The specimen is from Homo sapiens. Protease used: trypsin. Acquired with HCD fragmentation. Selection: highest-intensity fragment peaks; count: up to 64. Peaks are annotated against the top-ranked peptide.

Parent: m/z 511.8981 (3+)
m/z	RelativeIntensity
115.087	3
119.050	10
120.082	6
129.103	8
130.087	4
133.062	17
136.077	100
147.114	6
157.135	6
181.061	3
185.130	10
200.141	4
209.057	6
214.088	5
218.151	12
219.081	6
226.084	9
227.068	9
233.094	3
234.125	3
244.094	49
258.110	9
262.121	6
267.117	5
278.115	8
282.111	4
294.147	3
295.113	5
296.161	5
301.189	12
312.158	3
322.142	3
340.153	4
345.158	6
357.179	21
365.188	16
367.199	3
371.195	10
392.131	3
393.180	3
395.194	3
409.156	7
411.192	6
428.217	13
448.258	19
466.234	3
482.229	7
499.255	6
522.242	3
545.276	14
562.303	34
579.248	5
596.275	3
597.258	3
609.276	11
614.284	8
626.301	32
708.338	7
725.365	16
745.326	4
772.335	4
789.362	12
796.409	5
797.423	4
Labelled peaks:
- y1+ +K, 147.114
- y2+ +A, 218.151
- y3+ +M(ox), 365.188
- y5+ +NF, 626.301
- y6+ +Y, 789.362
- b2+ +DQ, 244.094
- b3+ +L, 357.179
- b4+ +A, 428.217
- b5+ +A, 499.255
- b6+ +D, 614.284
- b7+ +M, 745.326
- y1-H2O+, 129.103
- y1-NH3+, 130.087
- y2-H2O+, 200.141
- y3-CH4SO+, 301.189
- y4-CH4SO+, 448.258
- y5-CH4SO+, 562.303
- y5-NH3+, 609.276
- y6-CH4SO+, 725.365
- y6-NH3+, 772.335
- b2-H2O+, 226.084
- b2-NH3+, 227.068
- b3-NH3+, 340.153
- b4-NH3+, 411.192
- b5-NH3+, 482.229
- b6-H2O+, 596.275
- b6-NH3+, 597.258
- internal-LA-CO, 157.135
- internal-LA, 185.130
- internal-M(ox)A, 219.081
- internal-NF-CO, 234.125
- internal-AAD, 258.110
- internal-NF, 262.121
- internal-MY-CO, 267.117
- internal-YN, 278.115
- internal-MY, 295.113
- internal-LAAD, 371.195
- internal-MYN, 409.156
- imm. F, 120.082
- imm. Y, 136.077
Shortlist: {"DQLAADMYNFM(ox)AK": "99%"}
Mods: oxidation on M11 | Calculated mass: 1532.6640 Da | Precursor mass error: +5.5 ppm | Matched intensity: 81% | Cleavages seen: 10 of 12 | Order not shown by the fragments: D1-Q2, N9-F10